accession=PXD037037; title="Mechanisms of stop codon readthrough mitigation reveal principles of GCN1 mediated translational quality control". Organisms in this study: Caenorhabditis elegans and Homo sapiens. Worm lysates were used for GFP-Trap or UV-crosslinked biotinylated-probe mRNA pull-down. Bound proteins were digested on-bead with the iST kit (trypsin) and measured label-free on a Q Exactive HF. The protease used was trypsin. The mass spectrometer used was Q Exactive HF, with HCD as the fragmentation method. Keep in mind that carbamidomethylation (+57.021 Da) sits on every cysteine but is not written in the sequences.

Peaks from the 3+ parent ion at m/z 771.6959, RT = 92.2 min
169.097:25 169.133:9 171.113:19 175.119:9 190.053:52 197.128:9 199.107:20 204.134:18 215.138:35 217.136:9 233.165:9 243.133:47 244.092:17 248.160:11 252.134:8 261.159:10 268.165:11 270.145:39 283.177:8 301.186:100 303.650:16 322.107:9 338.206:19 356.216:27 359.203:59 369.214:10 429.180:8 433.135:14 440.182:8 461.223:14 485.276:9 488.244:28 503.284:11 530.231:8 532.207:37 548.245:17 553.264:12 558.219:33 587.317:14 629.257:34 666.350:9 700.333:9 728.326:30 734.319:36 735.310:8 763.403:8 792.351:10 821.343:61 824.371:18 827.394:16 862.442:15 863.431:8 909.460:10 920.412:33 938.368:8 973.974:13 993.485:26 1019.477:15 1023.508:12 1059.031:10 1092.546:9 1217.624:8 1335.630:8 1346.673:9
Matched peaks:
m/z 204.134: y2 +GK
m/z 301.186: y3 +P
m/z 461.223: y4 +C
m/z 548.245: y5 +S
m/z 734.319: y7 +GE
m/z 821.343: y8 +S
m/z 920.412: y9 +V
m/z 1019.477: y10 +V
m/z 824.371: y16^2
m/z 243.133: b2 +EL
m/z 356.216: b3 +L
m/z 503.284: b4 +F
m/z 666.350: b5 +Y
m/z 763.403: b6 +P
m/z 283.177: y3-H2O
m/z 530.231: y5-H2O
m/z 338.206: b3-H2O
m/z 485.276: b4-H2O
m/z 215.138: a2
m/z 429.180: internal-PPSM(+15.99)
m/z 532.207: internal-PSM(+15.99)EA
m/z 558.219: internal-PPSM(+15.99)E
m/z 629.257: internal-PPSM(+15.99)EA
Peptide: ELLFYPPSM(+15.99)EAVVSGESCPGK
Estimated probability: 0.99
Also possible: nothing close
PTMs: oxidation on M9
Error: -2.0 ppm
Bonds covered: 13 of 20
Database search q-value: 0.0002
Neutral mass: 2312.066 Da
Residues whose order the peaks leave open: E1-L2, P7-A11, G15-E16, G20-K21